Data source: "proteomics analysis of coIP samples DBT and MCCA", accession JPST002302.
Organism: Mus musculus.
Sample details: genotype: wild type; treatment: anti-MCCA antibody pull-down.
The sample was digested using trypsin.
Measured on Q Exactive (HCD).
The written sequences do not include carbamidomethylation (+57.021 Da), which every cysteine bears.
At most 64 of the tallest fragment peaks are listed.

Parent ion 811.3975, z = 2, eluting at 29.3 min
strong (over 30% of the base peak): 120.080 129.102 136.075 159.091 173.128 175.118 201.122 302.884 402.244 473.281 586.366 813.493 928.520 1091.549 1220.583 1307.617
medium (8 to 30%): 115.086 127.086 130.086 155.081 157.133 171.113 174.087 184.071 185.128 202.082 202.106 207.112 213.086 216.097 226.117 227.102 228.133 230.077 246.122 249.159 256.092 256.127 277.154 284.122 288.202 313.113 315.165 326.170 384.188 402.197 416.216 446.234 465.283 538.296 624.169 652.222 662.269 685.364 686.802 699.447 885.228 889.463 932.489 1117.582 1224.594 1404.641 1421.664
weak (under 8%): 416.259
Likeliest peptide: SLNSEM(+31.99)DNILANLR
Chance of being right: 0.90
Close rivals: none in contention
Elemental formula: C65H112N20O26S
Cleavages seen: 12 of 13
Protein's organism: Mus musculus
Fragment assignments:
mz,ion
173.13,a(2)
586.37,y(5)
473.28,y(4)
1091.55,y(9)
1307.62,y(11)
175.12,y(1)
201.12,b(2)
928.52,y(8)
1220.58,y(10)
813.49,y(7)
402.24,y(3)
1421.66,y(12)
699.45,y(6)
288.20,y(2)
157.13,int LA-CO
202.08,int NS
228.13,int LN
315.17,b(3)
184.07,int NS-H2O
230.08,int DN
1404.64,y(12)-NH3
384.19,b(4)-H2O
174.09,int NS-CO
185.13,int LA
402.20,b(4)